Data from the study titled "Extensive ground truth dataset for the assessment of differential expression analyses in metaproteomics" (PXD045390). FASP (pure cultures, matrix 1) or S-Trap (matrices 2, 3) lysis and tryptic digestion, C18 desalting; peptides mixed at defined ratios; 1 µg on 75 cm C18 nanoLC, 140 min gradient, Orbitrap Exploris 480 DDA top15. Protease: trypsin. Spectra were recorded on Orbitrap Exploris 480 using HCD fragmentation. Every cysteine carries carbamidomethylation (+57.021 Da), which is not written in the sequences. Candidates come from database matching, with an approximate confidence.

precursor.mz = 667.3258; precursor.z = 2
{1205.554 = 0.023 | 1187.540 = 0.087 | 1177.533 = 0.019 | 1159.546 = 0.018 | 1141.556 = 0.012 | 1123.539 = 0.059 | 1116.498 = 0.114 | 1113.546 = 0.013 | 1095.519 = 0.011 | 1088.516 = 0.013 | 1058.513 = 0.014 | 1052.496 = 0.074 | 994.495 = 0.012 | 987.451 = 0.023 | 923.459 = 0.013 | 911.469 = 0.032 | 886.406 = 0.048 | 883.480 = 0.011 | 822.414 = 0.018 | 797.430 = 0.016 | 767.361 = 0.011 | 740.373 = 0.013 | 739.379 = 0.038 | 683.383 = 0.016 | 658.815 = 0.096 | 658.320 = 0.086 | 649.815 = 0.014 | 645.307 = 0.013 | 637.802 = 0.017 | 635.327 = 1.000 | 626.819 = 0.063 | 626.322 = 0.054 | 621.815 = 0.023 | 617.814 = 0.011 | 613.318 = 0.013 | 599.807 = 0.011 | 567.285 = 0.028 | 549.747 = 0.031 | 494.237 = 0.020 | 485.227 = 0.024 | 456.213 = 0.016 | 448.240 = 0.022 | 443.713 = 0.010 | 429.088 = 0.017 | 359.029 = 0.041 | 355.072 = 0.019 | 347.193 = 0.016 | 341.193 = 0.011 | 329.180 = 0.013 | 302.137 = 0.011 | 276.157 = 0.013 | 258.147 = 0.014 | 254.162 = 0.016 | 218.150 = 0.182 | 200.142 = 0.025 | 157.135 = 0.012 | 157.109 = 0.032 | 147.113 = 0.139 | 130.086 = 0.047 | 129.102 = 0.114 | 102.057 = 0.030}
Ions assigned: 147.113 = y1; 218.150 = y2; 347.193 = y3; 448.240 = y4; 767.361 = y7; 1177.533 = y11; 254.162 = b2; 341.193 = b3; 567.285 = b5; 739.379 = b7; 886.406 = b8; 443.713 = b8^2; 987.451 = b9; 494.237 = b9^2; 1116.498 = b10; 1187.540 = b11; 129.102 = y1-18; 130.086 = y1-17; 200.142 = y2-18; 329.180 = y3-18; 1113.546 = y11-64; 1159.546 = y11-18; 822.414 = b8-64; 923.459 = b9-64; 485.227 = b9-18^2; 1052.496 = b10-64; 549.747 = b10-18^2; 1123.539 = b11-64; 635.327 = precursor-64^2; 658.320 = precursor-18^2; 658.815 = precursor-17^2; 302.137 = ETA internal; 102.057 = immonium E
Peptide candidates:
#1 RPSPETAM(+15.99)TEAK (confidence 99%)
Formula: C54H92N16O21S | Calculated mass: 1332.6344 Da | Precursor mass error: +2.0 ppm | Intensity explained: 82% | Order not shown by the fragments: P4-E5, T6-A7